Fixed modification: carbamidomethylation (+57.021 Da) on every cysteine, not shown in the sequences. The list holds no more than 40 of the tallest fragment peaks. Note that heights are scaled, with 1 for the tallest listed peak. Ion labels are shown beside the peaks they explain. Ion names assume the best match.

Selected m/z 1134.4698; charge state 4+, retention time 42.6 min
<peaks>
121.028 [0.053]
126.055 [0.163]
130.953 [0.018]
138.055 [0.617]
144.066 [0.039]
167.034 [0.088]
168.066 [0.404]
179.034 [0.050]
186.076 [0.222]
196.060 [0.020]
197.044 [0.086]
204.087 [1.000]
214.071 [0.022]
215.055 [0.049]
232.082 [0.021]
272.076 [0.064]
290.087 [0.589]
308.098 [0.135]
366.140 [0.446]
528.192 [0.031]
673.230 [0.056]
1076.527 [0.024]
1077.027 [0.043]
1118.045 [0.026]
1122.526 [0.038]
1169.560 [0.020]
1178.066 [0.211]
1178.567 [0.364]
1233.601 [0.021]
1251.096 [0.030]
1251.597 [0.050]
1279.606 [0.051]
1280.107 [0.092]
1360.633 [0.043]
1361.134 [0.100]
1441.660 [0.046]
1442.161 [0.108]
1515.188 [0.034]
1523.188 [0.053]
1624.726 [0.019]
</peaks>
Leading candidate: no reliable match
Measured neutral mass: 4533.850 Da

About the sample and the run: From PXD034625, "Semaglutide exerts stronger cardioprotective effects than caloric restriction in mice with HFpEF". Taxon: Mus musculus. Recorded for this sample: material: blood plasma. Digested with trypsin. How were the ions fragmented? By HCD.